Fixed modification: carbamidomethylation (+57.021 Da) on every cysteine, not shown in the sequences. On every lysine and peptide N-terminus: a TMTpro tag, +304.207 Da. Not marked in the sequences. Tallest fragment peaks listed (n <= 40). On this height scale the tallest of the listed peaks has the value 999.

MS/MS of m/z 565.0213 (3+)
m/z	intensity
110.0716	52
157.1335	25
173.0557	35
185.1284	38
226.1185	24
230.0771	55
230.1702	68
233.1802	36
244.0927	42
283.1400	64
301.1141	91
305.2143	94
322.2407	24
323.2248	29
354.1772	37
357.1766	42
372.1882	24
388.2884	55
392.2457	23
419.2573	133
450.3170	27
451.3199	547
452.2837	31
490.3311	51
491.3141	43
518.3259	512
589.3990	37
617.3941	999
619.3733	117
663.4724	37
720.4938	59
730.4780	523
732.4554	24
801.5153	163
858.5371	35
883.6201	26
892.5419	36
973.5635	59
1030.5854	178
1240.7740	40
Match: NVVIAGDGVLK
Reliability: 99%
Mods: only the fixed ones; Elemental formula: C64[13C]14H135N15[15N]4O21; Calculated mass: 1692.0431 Da; Share of listed intensity explained: 84%; Protein: Mitogen-activated protein kinase kinase kinase 20 (MAP3K20, A0A9F3W094); Protein positions: 138-148; Protein's organism: Python bivittatus; Observed mass: 1692.042 Da
Fragment assignments: IA-CO internal = 157.13 | GD internal = 173.06 | IA internal = 185.13 | GDG internal = 230.08 | AGD internal = 244.09 | AGDG internal = 301.11 | whole tag = 305.21 | IAGD internal = 357.18 | b(1) = 419.26 | y(1) = 451.32 | a(2) = 490.33 | b(2) = 518.33 | a(3) = 589.40 | b(3) = 617.39 | y(3) = 663.47 | y(4) = 720.49 | b(4) = 730.48 | b(5) = 801.52 | b(6) = 858.54 | y(6) = 892.54 | b(7) = 973.56 | b(8) = 1030.59

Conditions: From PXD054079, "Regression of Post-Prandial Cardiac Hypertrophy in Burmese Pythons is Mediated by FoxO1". The sample derives from Python bivittatus. Ventricle lysed in SDS buffer, reduced/alkylated, SP3 digestion with Lys-C/trypsin, TMTpro 16-plex labelling, high-pH reversed-phase fractionation into 12 fractions, nano C18 LC on Q Exactive HF-X, HCD MS2 data-dependent top-15. Sample conditions: material: heart ventricle tissue; mixed: pooled feeding timepoints (TMT multiplex). Proteins were cut into peptides with trypsin. Run on Q Exactive HF-X. Processing: isotope clusters collapsed and converted to charge 1; other peaks left as measured.